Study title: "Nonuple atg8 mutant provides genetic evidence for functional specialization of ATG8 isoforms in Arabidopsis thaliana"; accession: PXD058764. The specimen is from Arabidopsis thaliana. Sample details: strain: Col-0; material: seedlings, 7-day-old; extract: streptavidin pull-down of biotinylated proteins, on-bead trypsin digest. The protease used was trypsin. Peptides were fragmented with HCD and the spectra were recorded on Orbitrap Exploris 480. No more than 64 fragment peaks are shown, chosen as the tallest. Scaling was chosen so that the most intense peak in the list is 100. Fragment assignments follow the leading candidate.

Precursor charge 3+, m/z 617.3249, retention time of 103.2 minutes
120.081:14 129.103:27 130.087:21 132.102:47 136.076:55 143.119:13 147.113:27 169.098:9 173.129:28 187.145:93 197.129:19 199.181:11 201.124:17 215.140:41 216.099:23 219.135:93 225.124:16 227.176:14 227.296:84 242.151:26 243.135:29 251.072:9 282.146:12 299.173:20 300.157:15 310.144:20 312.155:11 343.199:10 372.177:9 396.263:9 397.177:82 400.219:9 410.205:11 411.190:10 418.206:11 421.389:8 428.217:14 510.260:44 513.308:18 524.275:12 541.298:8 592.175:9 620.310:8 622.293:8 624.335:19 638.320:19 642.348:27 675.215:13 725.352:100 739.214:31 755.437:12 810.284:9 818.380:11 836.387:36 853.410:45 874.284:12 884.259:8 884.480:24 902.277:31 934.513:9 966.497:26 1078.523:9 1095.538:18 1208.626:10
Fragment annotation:
y1-H2O: 129.103
y1-NH3: 130.087
y1: 147.113
LS-CO internal: 173.129
a2: 187.145
b2-H2O: 197.129
LS internal: 201.124
b2: 215.140
QS internal: 216.099
LE-H2O internal: 225.124
IQ internal: 242.151
LE internal: 243.135
SM[+31.9898] internal: 251.072
GLE-H2O internal: 282.146
IQG internal: 299.173
GLE internal: 300.157
y2: 310.144
b3: 343.199
EIE internal: 372.177
y3: 397.177
b4: 400.219
y7-H2O++: 418.206
QGLE internal: 428.217
y4: 510.260
b5: 513.308
y5-H2O: 620.310
b6-H2O: 624.335
y5: 638.320
b6: 642.348
y6: 725.352
b7: 755.437
y7-NH3: 836.387
y7: 853.410
b8: 884.480
y8: 966.497
y9-NH3: 1078.523
y9: 1095.538
y10: 1208.626
Leading candidate: TIQGLEIELQSQLSM[+31.9898]K
Confidence: 45%
Next best: TLQGLEIELQSQLSM[+31.9898]K (45%)
Measured neutral mass: 1848.953 Da